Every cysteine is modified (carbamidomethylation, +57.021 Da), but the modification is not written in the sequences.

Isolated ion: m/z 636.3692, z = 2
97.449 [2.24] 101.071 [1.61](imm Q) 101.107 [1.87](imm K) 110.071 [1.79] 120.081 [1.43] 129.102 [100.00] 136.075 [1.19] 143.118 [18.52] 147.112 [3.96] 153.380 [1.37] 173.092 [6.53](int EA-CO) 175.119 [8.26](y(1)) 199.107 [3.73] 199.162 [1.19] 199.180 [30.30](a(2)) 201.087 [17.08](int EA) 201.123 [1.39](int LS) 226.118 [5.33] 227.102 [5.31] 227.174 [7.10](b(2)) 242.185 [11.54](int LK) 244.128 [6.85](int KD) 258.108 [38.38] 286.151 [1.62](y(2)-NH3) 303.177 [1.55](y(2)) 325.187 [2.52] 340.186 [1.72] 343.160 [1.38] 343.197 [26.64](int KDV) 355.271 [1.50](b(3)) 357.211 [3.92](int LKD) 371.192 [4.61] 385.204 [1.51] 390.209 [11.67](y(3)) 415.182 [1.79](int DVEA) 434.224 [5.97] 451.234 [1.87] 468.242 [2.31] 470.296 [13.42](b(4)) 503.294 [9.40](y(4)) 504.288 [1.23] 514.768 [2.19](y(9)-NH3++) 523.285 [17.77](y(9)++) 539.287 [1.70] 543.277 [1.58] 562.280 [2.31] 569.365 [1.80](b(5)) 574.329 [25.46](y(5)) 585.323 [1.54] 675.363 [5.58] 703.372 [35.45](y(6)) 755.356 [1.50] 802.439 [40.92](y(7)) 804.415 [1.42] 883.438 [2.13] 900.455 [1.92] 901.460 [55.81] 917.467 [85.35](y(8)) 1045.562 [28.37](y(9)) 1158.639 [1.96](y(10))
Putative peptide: LLKDVEALSQR, probability 0.99
Mods: none
Calculated monoisotopic mass: 1270.7245 Da
Precursor error: -0.5 ppm
Explained intensity: 59%
Cleavages seen: 10 of 10
Source protein: Myosin-10 (Myh10, Q61879)
Species: Mus musculus
Stretches of unproven order: none

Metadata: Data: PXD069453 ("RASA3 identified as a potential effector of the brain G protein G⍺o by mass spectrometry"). Organism: Mus musculus. Conditions of this sample: material: whole brain lysate immunoprecipitate; treatment: anti-Gαo IP, GDP; dose: 100 µM nucleotide; extract: gel plug in-gel tryptic digest. Proteolytic enzyme: trypsin. Instrument used: Q Exactive Plus.